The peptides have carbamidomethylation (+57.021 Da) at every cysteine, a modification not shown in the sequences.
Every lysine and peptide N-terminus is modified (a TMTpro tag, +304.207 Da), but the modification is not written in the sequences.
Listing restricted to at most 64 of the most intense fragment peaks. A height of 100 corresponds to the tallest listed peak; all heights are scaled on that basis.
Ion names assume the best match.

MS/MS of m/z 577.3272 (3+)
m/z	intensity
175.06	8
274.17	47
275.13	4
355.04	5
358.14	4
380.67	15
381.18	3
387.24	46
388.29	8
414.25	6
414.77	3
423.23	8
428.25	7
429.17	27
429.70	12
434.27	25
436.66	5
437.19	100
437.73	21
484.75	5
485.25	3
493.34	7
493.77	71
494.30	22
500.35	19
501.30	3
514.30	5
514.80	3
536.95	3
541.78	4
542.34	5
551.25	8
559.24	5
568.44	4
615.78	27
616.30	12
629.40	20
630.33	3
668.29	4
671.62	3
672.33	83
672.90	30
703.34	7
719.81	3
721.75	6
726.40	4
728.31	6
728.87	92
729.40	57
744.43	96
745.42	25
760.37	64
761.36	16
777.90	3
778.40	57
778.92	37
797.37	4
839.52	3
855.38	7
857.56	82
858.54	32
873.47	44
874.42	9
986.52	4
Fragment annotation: 175.06 -> y1 +R, 274.17 -> y2 +V, 387.24 -> y3 +I, 500.35 -> y4 +L, 629.40 -> y5 +E, 744.43 -> y6 +D, 857.56 -> y7 +L, 429.17 -> y7^2, 434.27 -> b1 +E, 703.34 -> b4 +PGD, 760.37 -> b5 +G, 380.67 -> b5^2, 873.47 -> b6 +L, 437.19 -> b6^2, 986.52 -> b7 +L, 493.77 -> b7^2, 551.25 -> b8^2 +D, 615.78 -> b9^2 +E, 672.33 -> b10^2 +L, 728.87 -> b11^2 +I, 778.40 -> b12^2 +V, 726.40 -> y6-H2O, 839.52 -> y7-H2O, 428.25 -> b6-H2O^2, 484.75 -> b7-H2O^2, 542.34 -> b8-H2O^2, 388.29 -> y3 iso1, 501.30 -> y4 iso1, 630.33 -> y5 iso1, 745.42 -> y6 iso1, 761.36 -> b5 iso1, 858.54 -> y7 iso1, 874.42 -> b6 iso1
Proposed peptide: EPGDGLLDELIVR
Reliability: almost certain, 99%
Also possible: nothing close
Mods: only the fixed ones; Chemical formula: C70[13C]7H129N17[15N]2O25; Explained intensity: 78%; Protein match: Putative cytochrome P450 (KY5_6369c, A0A291QIN3); Protein positions: 200-212; Measured neutral mass: 1728.960 Da

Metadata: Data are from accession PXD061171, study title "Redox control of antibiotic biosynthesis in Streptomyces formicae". organism=Streptomyces formicae. Experimental condition: material: whole-cell biomass; medium: SFM agar; time: 5 days growth. The proteins were cleaved with trypsin. MS instrument: Orbitrap Eclipse | fragmentation: CID. Low-resolution MS/MS; allow 0.5 m/z on fragment masses.